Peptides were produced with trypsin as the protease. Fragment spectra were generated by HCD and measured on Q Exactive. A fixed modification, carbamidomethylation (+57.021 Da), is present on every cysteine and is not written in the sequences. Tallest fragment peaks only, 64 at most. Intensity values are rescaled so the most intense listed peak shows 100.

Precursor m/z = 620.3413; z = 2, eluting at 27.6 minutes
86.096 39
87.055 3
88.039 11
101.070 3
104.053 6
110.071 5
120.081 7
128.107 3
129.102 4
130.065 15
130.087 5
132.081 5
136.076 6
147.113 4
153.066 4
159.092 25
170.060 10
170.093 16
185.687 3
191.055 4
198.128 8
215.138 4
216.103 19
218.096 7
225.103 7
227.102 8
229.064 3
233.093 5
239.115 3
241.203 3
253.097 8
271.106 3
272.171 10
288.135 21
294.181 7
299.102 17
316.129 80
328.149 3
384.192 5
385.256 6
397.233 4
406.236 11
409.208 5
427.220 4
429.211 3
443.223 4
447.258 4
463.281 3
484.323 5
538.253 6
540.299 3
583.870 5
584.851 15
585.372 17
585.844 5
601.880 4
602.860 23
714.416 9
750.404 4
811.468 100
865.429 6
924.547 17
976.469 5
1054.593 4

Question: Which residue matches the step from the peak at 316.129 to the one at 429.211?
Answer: Subtraction gives 113.082, which matches the residue mass of leucine or isoleucine (L/I) (113.084).

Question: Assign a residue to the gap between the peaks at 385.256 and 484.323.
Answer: It works out to 99.067, which fits valine (V) (residue mass 99.068).

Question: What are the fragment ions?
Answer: {"272.171": "y2", "385.256": "y3", "484.323": "y4", "585.372": "y5", "714.416": "y6", "811.468": "y7", "406.236": "y7++", "924.547": "y8", "316.129": "b2", "429.211": "b3", "397.233": "y7-H2O++", "288.135": "a2", "227.102": "internal PE", "328.149": "internal PET", "427.220": "internal PETV", "540.299": "internal PETVI", "86.096": "immonium L/I", "159.092": "immonium W"}

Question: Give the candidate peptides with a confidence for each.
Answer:
#1 WEIPETVIPR (99%)